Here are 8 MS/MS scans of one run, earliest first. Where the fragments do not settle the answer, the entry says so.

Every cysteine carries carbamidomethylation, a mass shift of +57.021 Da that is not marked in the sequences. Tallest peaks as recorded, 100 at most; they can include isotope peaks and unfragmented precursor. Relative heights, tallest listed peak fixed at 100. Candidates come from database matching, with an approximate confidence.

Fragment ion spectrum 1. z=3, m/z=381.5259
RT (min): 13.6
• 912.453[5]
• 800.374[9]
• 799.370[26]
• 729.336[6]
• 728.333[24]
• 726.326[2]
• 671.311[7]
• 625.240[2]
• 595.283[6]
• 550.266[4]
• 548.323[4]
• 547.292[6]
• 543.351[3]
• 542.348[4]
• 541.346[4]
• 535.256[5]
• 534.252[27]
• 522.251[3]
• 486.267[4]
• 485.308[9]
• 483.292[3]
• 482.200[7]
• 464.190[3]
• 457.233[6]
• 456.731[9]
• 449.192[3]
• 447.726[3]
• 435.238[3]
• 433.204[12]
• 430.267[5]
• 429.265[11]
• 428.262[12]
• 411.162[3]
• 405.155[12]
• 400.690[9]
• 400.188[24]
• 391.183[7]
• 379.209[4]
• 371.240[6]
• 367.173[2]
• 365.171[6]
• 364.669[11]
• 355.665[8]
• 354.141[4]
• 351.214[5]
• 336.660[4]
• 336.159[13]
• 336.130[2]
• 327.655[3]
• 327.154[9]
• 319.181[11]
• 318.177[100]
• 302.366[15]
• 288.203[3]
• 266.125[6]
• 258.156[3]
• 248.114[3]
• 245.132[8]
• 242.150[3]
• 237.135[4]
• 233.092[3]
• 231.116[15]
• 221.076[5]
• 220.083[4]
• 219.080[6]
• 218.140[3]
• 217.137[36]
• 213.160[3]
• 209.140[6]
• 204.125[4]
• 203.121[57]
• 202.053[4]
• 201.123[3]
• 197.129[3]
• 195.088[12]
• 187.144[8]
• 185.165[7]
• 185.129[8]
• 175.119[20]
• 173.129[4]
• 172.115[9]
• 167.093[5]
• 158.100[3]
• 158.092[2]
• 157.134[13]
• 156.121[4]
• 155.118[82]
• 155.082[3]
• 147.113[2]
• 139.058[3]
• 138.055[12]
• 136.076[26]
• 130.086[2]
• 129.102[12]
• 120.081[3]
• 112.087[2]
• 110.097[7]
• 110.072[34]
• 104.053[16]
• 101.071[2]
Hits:
* VMIAGHTDE(+14.02)R [0.90]
Observed mass: 1141.556 Da
Labelled peaks: 318.177 is y2; 203.121 is a2; 217.137 is internal-MI-CO; 110.072 is immonium H; 534.252 is y4; 799.370 is y7; 400.188 is y7++; 728.333 is y6; 175.119 is y1; 104.053 is immonium M; 231.116 is b2; 157.134 is internal-IA-CO; 336.159 is y5++; 195.088 is internal-GH; 433.204 is y3; 364.669 is y6++; 319.181 is y2 isotope; 456.731 is y8++; 327.154 is y5-H2O++; 400.690 is y7++ isotope; 800.374 is y7 isotope; 355.665 is y6-H2O++; 185.129 is internal-IA; 245.132 is internal-MI; 671.311 is y5; 391.183 is y7-H2O++; 457.233 is y8++ isotope; 266.125 is internal-AGH; 729.336 is y6 isotope; 365.171 is y6++ isotope; 535.256 is y4 isotope; 912.453 is y8; 167.093 is internal-GH-CO; 336.660 is y5++ isotope; 204.125 is a2 isotope; 354.141 is internal-HTD; 379.209 is internal-IAGH; 447.726 is y8-H2O++; 411.162 is internal-GHTD; 242.150 is internal-IAG; 522.251 is y9++; 327.655 is y5-H2O++ isotope; 218.140 is internal-MI-CO isotope; 336.130 is internal-HTD-H2O; 158.092 is y1-NH3; 367.173 is internal-AGHT; 112.087 is immonium R-NH3

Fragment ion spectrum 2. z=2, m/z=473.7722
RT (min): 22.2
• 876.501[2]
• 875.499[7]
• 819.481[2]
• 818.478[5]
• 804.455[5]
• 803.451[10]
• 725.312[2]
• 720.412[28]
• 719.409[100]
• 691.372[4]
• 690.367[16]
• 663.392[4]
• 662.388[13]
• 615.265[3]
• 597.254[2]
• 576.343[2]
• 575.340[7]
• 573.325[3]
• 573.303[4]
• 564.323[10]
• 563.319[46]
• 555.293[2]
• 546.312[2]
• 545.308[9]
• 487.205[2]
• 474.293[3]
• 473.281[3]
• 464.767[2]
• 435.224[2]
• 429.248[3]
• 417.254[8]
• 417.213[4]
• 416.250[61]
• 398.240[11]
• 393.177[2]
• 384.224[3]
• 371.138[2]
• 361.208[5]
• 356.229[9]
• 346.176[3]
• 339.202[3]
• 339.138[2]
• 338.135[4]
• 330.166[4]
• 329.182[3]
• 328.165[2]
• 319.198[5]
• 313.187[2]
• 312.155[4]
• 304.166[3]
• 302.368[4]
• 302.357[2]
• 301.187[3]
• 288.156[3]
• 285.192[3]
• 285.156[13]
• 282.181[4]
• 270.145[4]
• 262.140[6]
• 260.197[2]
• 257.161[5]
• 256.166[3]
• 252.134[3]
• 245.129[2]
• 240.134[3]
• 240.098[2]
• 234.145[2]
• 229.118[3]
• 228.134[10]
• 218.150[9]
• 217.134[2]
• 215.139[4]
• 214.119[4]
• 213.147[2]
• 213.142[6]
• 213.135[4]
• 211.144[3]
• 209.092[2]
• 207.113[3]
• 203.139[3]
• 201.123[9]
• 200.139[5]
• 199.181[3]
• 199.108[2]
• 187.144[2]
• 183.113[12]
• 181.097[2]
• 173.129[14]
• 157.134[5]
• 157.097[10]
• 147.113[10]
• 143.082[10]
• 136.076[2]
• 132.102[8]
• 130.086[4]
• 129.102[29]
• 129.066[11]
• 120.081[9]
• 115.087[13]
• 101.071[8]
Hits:
* AGVGVFPTAK [0.99]
Observed mass: 945.530 Da
Labelled peaks: 719.409 is y7; 416.250 is y4; 563.319 is y5; 129.102 is y1-H2O; 720.412 is y7 isotope; 662.388 is y6; 285.156 is b4; 129.066 is b2; 398.240 is y4-H2O; 157.097 is internal-GV; 147.113 is y1; 564.323 is y5 isotope; 228.134 is b3; 356.229 is a5; 120.081 is immonium F; 218.150 is y2; 545.308 is y5-H2O; 201.123 is y2-NH3; 417.254 is y4 isotope; 101.071 is a2; 875.499 is y9; 818.478 is y8; 257.161 is a4; 200.139 is a3; 319.198 is y3; 270.145 is internal-PTA; 663.392 is y6 isotope; 417.213 is internal-FPTA; 130.086 is y1-NH3; 214.119 is internal-GVG; 252.134 is internal-PTA-H2O; 301.187 is y3-H2O; 256.166 is internal-VGV; 304.166 is internal-GVF; 346.176 is internal-FPT; 384.224 is b5; 429.248 is y9-H2O++; 546.312 is y5-H2O isotope; 464.767 is precursor-H2O++; 199.108 is internal-PT; 181.097 is internal-PT-H2O; 245.129 is internal-FP; 217.134 is internal-FP-CO; 313.187 is internal-GVGV; 876.501 is y9 isotope; 819.481 is y8 isotope; 328.165 is internal-FPT-H2O

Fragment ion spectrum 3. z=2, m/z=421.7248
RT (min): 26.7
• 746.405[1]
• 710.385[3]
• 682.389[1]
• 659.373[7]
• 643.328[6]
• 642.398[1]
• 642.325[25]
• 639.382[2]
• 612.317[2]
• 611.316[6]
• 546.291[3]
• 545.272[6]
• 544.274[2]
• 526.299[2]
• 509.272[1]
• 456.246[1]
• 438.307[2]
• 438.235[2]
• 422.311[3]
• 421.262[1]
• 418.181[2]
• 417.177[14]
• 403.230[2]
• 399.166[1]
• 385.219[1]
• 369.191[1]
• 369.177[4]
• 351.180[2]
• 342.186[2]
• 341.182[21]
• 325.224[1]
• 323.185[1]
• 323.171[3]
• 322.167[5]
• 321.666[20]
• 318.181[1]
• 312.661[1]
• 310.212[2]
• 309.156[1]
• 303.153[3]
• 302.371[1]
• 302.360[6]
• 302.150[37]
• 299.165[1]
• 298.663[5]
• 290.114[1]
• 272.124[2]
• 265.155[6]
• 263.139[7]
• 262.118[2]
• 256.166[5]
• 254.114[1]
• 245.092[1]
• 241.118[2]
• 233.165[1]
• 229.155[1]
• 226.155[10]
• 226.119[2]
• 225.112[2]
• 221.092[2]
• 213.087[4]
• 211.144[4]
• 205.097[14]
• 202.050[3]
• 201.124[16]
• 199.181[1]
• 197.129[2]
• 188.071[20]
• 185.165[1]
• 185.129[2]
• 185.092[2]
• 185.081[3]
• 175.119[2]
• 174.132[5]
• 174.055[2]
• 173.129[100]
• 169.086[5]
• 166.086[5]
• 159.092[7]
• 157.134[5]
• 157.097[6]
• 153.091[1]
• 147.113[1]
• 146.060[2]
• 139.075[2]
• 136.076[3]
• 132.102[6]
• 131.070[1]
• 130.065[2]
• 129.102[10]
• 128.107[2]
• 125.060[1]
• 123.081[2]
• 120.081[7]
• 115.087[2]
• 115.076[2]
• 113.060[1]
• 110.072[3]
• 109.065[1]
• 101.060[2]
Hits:
* SLPKDPW [0.95]
Observed mass: 841.435 Da
Labelled peaks: 173.129 is a2; 302.150 is y2; 642.325 is y5; 341.182 is internal-PKD; 321.666 is y5++; 201.124 is b2; 417.177 is y3; 205.097 is y1; 226.155 is internal-PK; 159.092 is immonium W; 643.328 is y5 isotope; 545.272 is y4; 322.167 is y5++ isotope; 174.132 is a2 isotope; 211.144 is internal-LP; 213.087 is internal-DP; 303.153 is y2 isotope; 418.181 is y3 isotope; 342.186 is internal-PKD isotope; 438.235 is internal-PKDP; 185.092 is internal-DP-CO; 399.166 is y3-H2O; 312.661 is y5-H2O++

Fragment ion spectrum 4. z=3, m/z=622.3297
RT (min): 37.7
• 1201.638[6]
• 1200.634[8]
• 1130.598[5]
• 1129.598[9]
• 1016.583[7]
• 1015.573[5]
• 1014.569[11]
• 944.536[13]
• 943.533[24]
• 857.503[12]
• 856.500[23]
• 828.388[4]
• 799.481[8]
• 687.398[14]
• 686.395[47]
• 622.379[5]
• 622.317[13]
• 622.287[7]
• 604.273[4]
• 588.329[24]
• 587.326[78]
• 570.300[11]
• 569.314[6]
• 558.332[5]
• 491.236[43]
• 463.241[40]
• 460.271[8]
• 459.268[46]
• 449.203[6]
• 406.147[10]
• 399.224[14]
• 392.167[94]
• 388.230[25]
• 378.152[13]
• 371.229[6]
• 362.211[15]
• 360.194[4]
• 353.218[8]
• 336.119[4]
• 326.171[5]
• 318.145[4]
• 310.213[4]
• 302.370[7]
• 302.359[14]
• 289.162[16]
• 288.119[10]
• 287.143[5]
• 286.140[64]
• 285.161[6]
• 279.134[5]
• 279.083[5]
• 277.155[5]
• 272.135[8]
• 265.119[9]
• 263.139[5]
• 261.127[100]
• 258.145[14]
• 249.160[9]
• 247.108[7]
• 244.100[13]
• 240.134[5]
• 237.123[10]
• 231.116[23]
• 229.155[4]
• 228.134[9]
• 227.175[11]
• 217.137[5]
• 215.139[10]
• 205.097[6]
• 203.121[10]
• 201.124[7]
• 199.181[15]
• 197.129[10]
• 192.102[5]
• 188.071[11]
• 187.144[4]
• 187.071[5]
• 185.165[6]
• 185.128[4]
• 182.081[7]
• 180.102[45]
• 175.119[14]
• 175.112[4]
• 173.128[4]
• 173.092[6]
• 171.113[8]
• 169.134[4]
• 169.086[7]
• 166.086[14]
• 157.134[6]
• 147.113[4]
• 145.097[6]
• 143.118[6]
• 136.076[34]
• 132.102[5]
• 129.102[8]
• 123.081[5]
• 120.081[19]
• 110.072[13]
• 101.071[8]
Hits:
* GDIIYTADASGLVQAVNR isolated at M+2 [0.99]
Observed mass: 1863.967 Da (M+2 peak)
Labelled peaks: 587.326 is y5; 286.140 is b3; 686.395 is y6; 459.268 is y4; 136.076 is immonium Y; 388.230 is y3; 588.329 is y5 isotope; 943.533 is y9; 856.500 is y8; 289.162 is y2; 399.224 is b4; 175.119 is y1; 258.145 is a3; 687.398 is y6 isotope; 944.536 is y9 isotope; 857.503 is y8 isotope; 570.300 is y5-NH3; 1014.569 is y10; 288.119 is internal-TAD; 1129.598 is y11; 799.481 is y7; 1200.634 is y12; 101.071 is immonium Q; 460.271 is y4 isotope; 272.135 is y2-NH3; 1016.583 is y10 2nd isotope; 371.229 is a4; 1201.638 is y12 isotope; 1015.573 is y10 isotope; 1130.598 is y11 isotope; 287.143 is b3 isotope

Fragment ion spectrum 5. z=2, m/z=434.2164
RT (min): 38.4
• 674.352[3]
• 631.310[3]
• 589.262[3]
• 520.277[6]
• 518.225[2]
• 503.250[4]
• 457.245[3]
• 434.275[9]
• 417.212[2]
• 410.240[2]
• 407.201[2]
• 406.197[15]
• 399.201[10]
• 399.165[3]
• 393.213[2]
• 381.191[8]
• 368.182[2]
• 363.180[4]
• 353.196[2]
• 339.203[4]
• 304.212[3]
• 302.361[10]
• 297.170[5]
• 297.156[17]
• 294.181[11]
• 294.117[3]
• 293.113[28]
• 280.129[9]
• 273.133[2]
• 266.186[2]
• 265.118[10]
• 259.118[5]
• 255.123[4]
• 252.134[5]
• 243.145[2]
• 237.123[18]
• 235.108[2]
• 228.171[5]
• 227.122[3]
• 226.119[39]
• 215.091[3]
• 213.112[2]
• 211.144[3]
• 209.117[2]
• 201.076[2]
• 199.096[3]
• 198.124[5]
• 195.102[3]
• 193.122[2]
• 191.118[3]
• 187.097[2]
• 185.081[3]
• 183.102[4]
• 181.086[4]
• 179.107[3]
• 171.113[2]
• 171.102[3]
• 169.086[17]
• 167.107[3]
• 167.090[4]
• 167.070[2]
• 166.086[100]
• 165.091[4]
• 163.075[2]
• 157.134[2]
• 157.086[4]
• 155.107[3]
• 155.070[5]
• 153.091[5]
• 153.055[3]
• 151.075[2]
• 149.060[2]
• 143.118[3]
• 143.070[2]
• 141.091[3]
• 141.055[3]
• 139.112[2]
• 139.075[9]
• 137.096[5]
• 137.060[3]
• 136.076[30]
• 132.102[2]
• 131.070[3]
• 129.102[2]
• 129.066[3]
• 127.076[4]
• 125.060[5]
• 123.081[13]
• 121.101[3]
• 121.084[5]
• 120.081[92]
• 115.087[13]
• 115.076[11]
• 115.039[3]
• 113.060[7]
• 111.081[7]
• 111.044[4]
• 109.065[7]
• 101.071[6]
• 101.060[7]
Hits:
* YELPQAF [0.90]
Observed mass: 866.418 Da
Labelled peaks: 166.086 is y1; 120.081 is immonium F; 226.119 is internal-PQ; 136.076 is immonium Y; 293.113 is b2; 237.123 is y2; 297.156 is internal-PQA; 406.197 is b3; 265.118 is a2; 101.071 is immonium Q; 198.124 is internal-PQ-CO; 121.084 is immonium F isotope; 503.250 is b4; 339.203 is internal-LPQ; 167.090 is y1 isotope; 227.122 is internal-PQ isotope; 211.144 is internal-LP; 631.310 is b5; 294.117 is b2 isotope; 407.201 is b3 isotope; 410.240 is internal-LPQA

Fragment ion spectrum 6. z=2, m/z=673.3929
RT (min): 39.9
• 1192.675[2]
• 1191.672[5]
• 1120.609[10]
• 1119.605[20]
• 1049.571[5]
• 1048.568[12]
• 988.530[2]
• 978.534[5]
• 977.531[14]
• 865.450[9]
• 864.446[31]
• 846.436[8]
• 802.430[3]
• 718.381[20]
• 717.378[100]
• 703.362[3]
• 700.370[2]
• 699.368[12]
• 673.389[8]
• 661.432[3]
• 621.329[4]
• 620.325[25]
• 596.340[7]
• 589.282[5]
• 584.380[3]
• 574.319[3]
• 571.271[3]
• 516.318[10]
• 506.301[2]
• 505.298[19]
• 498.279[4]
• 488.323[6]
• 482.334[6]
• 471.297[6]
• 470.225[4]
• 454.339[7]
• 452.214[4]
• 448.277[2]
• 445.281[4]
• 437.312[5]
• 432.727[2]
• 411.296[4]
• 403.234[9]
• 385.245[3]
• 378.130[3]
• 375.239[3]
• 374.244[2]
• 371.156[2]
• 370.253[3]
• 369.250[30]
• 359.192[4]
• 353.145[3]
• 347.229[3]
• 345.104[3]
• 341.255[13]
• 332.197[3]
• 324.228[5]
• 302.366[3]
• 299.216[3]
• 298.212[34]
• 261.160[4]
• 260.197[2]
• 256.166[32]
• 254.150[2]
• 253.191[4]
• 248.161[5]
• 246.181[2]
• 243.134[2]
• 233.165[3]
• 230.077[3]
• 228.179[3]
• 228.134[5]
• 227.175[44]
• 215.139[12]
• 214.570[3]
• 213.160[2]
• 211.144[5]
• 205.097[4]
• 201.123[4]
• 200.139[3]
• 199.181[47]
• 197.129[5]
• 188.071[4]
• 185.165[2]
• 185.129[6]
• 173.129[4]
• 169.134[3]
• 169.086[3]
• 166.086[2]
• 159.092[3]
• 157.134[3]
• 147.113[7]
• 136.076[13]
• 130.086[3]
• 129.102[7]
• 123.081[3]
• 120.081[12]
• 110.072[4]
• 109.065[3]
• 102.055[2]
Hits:
* LLAALFPN(+0.98)GTVTK [0.99]
Observed mass: 1344.771 Da
Labelled peaks: 717.378 is y7; 199.181 is a2; 227.175 is b2; 298.212 is b3; 256.166 is internal-LAA; 864.446 is y8; 369.250 is b4; 620.325 is y6; 718.381 is y7 isotope; 1119.605 is y11; 505.298 is y5; 977.531 is y9; 341.255 is a4; 120.081 is immonium F; 1048.568 is y10; 699.368 is y7-H2O; 1120.609 is y11 isotope; 403.234 is internal-AALF; 865.450 is y8 isotope; 673.389 is precursor++; 846.436 is y8-H2O; 147.113 is y1; 454.339 is a5; 129.102 is y1-H2O; 185.129 is internal-LA; 482.334 is b5; 248.161 is y2; 1049.571 is y10 isotope; 978.534 is y9 isotope; 621.329 is y6 isotope; 201.123 is internal-TV; 173.129 is internal-TV-CO; 359.192 is y7++; 470.225 is internal-PN(+0.98)GTV; 261.160 is internal-LF; 130.086 is y1-NH3; 233.165 is internal-LF-CO; 571.271 is internal-PN(+0.98)GTVT; 332.197 is internal-ALF; 157.134 is internal-LA-CO; 228.179 is b2 isotope; 347.229 is y3; 370.253 is b4 isotope; 299.216 is b3 isotope; 432.727 is y8++; 506.301 is y5 isotope; 448.277 is y4; 371.156 is internal-PN(+0.98)GT; 700.370 is y7-H2O isotope

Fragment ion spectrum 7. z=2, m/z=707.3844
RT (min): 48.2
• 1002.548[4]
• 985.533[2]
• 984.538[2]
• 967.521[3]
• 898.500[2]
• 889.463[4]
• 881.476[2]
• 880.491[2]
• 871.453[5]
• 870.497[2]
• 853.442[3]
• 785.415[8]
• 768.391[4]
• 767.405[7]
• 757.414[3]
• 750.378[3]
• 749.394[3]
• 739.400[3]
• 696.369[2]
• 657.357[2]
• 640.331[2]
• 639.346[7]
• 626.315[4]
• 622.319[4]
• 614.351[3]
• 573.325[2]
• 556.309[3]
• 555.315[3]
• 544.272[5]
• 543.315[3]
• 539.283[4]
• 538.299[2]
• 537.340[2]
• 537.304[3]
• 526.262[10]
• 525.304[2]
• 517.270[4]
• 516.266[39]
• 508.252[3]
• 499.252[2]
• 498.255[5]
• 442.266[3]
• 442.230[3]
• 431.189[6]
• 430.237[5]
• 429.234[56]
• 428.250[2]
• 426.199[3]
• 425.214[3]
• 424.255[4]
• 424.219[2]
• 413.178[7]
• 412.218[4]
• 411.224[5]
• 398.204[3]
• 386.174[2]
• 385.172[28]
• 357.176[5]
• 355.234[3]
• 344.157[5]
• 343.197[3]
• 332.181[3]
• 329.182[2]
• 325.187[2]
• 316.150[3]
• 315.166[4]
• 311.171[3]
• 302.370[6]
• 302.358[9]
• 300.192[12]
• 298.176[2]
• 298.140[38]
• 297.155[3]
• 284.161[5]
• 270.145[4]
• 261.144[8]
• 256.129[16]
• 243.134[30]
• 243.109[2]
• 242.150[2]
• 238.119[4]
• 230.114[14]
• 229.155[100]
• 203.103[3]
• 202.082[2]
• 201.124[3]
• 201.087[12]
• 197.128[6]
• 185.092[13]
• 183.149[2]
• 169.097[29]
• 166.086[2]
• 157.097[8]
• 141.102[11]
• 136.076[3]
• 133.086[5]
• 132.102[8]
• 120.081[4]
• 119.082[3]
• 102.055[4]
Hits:
* TQNSILGAISPAEL [0.99]
Observed mass: 1412.754 Da
Labelled peaks: 429.234 is y4; 516.266 is y5; 298.140 is internal-PAE; 243.134 is y2-H2O; 385.172 is internal-SPAE; 256.129 is internal-SPA; 230.114 is b2; 526.262 is b5-H2O; 132.102 is y1; 785.415 is b8; 261.144 is y2; 639.346 is b6-H2O; 413.178 is b4-H2O; 767.405 is b8-H2O; 431.189 is b4; 544.272 is b5; 498.255 is y5-H2O; 430.237 is y4 isotope; 411.224 is y4-H2O; 344.157 is b3; 315.166 is internal-NSI; 768.391 is b8-NH3; 517.270 is y5 isotope; 238.119 is internal-SPA-H2O; 102.055 is immonium E; 332.181 is y3; 297.155 is internal-NSI-H2O; 967.521 is b10-H2O; 739.400 is y8-H2O; 757.414 is y8; 355.234 is internal-ILGA; 329.182 is internal-GAIS; 242.150 is internal-LGA; 657.357 is b6; 870.497 is y9; 985.533 is b10; 696.369 is b7-H2O; 898.500 is b9; 428.250 is internal-NSIL; 386.174 is internal-SPAE isotope; 881.476 is b9-NH3; 298.176 is internal-ISP; 640.331 is b6-NH3; 880.491 is b9-H2O

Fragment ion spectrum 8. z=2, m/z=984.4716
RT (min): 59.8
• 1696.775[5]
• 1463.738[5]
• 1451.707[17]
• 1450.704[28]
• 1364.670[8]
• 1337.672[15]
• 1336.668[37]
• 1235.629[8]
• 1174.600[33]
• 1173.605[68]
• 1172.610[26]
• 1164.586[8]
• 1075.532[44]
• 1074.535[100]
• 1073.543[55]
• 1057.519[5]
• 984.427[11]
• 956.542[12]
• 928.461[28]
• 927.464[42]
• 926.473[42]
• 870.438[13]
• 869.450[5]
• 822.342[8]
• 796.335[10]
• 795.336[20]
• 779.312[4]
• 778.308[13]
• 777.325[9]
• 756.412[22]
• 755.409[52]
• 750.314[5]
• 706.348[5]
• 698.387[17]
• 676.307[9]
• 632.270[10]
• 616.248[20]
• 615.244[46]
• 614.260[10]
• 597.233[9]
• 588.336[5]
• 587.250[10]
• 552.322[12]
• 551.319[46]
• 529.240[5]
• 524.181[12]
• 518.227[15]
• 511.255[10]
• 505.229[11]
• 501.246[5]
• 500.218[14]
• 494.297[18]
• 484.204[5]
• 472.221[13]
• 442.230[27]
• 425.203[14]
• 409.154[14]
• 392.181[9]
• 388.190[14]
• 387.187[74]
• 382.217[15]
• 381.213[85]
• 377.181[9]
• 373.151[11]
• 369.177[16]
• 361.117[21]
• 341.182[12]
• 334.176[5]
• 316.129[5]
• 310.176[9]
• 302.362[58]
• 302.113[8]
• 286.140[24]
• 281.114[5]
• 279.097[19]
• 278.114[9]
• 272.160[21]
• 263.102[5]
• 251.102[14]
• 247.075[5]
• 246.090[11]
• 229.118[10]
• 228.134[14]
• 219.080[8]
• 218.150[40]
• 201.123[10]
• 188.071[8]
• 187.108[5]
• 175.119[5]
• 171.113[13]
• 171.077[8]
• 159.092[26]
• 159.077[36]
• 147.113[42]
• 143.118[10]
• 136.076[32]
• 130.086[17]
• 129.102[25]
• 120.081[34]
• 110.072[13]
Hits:
* TGLDMNYVFGN(+0.98)GFGIYAK [0.80]
* other [0.20]
Observed mass: 1966.929 Da
Labelled peaks: 1074.535 is y10; 381.213 is y3; 387.187 is b4; 1173.605 is y11; 755.409 is y7; 551.319 is y5; 615.244 is b6-NH3; 1075.532 is y10 isotope; 147.113 is y1; 927.464 is y9; 218.150 is y2; 1336.668 is y12; 159.077 is b2; 120.081 is immonium F; 1174.600 is y11 isotope; 136.076 is immonium Y; 1450.704 is y13; 928.461 is y9 isotope; 129.102 is y1-H2O; 286.140 is internal-GLD; 756.412 is y7 isotope; 361.117 is internal-DMN; 272.160 is b3; 795.336 is b7; 616.248 is b6-NH3 isotope; 494.297 is y4; 130.086 is y1-NH3; 1451.707 is y13 isotope; 698.387 is y6; 369.177 is b4-H2O; 1337.672 is y12 isotope; 382.217 is y3 isotope; 518.227 is b5; 409.154 is internal-MNY; 500.218 is b5-H2O; 388.190 is b4 isotope; 778.308 is b7-NH3; 870.438 is y8; 171.113 is internal-GL; 524.181 is internal-DMNY; 552.322 is y5 isotope; 246.090 is internal-MN; 229.118 is internal-LD; 632.270 is b6; 614.260 is b6-H2O; 143.118 is internal-GL-CO; 201.123 is y2-NH3; 796.335 is b7 isotope; 278.114 is internal-NY; 377.181 is internal-NYV; 777.325 is b7-H2O; 219.080 is internal-DM-CO; 1696.775 is y15; 247.075 is internal-DM; 334.176 is internal-GIY; 779.312 is b7-NH3 isotope

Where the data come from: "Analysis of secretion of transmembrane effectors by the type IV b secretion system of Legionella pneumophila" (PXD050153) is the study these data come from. organism=Legionella pneumophila. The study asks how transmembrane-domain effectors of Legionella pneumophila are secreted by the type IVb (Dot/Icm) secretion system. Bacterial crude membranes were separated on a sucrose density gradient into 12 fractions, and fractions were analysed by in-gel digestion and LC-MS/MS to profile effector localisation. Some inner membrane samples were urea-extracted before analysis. Proteins were digested with trypsin. Instrument and fragmentation method: Q Exactive, HCD.